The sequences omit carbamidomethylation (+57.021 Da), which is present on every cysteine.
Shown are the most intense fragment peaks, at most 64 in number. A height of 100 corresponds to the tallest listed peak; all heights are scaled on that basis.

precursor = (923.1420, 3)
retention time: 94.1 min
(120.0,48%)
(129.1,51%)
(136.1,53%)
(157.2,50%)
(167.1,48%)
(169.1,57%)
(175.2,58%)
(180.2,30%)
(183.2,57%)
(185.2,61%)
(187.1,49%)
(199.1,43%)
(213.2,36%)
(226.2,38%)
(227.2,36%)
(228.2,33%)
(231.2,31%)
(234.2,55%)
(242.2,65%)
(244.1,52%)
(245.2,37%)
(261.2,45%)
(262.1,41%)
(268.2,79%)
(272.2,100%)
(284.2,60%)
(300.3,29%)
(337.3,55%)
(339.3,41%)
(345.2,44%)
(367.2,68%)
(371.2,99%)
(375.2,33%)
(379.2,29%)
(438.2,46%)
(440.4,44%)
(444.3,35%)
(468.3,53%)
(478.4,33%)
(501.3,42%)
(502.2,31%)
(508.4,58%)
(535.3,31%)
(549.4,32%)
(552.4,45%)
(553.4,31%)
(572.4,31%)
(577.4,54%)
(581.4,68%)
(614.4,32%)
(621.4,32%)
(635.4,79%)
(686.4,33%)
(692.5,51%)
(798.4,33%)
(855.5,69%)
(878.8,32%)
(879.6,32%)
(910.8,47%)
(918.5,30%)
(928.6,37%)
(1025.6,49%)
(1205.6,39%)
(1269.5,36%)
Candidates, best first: {"[Acetyl]-AAGEPLPAVVPAGPDNPM[Oxidation]GLYALYIGR": "good"}
Calculated mass: 2766.4051 Da | Error: -0.3 ppm | Explained intensity: 31% | Observed mass: 2766.404 Da
Matched peaks: 136.1 imm(Y) | 157.2 a2 or y1-H2O | 175.2 y1 | 185.2 b2 | 242.2 b3 | 345.2 y3 | 371.2 b4 | 468.3 b5 | 508.4 y4 | 581.4 b6 | 621.4 y5 | 635.4 b14++ or y11++ | 692.5 y6 | 798.4 y14++ or b17++ | 855.5 y7 | 1025.6 y9

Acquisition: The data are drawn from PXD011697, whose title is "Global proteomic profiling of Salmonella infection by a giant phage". Protein digestion was performed with trypsin. Instrument: Orbitrap Fusion Lumos. Fragment tolerance: 0.5 m/z.